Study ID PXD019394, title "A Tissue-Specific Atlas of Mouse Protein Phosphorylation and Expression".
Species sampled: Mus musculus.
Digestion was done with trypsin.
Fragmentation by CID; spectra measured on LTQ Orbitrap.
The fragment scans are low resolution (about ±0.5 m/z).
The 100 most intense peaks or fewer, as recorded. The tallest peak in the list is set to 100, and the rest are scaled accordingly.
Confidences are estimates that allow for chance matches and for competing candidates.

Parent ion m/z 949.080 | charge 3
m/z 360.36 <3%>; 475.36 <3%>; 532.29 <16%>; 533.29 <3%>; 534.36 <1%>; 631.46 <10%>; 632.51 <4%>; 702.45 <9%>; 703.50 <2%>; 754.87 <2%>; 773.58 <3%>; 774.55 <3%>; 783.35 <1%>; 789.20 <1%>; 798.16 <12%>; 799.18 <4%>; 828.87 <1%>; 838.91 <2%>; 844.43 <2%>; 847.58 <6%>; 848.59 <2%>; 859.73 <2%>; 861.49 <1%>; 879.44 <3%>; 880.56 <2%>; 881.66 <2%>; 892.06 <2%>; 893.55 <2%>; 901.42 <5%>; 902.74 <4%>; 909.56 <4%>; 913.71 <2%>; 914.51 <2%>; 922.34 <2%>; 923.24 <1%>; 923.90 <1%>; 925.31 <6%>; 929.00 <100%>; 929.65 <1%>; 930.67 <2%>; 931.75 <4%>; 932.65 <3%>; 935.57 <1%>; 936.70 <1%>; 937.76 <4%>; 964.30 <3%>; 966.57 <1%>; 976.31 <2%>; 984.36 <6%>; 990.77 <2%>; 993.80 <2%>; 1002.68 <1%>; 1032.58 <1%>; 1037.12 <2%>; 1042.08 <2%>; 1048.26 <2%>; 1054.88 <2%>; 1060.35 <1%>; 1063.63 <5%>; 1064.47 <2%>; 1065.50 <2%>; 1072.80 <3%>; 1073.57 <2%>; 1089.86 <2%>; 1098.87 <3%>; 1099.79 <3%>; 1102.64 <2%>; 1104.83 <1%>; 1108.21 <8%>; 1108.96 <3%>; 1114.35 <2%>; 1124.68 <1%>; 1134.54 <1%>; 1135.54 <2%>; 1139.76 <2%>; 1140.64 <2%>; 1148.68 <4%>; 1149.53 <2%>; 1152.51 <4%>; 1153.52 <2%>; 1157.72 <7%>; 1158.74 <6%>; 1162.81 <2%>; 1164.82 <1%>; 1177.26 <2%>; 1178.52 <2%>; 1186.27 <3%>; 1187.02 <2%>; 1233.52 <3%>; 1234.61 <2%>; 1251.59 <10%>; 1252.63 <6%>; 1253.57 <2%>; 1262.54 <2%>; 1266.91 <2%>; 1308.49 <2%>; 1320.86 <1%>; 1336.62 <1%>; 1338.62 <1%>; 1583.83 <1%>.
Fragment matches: 360.36 y3 +QGR, 475.36 y4 +D, 532.29 y5 +G, 631.46 y6 +V, 702.45 y7 +A, 844.43 y9 +AA, 798.16 y18++, 847.58 y19++ +V, 879.44 b7, 1152.51 b9 +SW, 1251.59 b10 +V, 929.00 b17++, 1037.12 b20++ +SGA, 1108.21 b22++ +AA, 1157.72 b23++ +V, 1186.27 b24++ +G, 1135.54 b9-NH3, 1233.52 b10-H2O, 1063.63 b21-H2O++, 1148.68 b23-H2O++, 533.29 y5 13C, 632.51 y6 13C, 703.50 y7 13C, 880.56 b7 13C, 1153.52 b9 13C, 1234.61 b10-H2O 13C, 1252.63 b10 13C
First choice: LYDEETQSWVSSSAC(cam)GGSGAAAVGDQGR
Match confidence: very high
Mods: carbamidomethylation on C15
Chemical formula: C116H177N35O47S
Bond coverage: 11 of 27
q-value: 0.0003
Protein match: HECT domain E3 ubiquitin protein ligase 4 (Hectd4, E9Q2E4)
Observed mass: 2844.218 Da
Order not fixed by the main ion series: L1-Q7, S8-W9, S11-G17, S18-G19, Q26-R28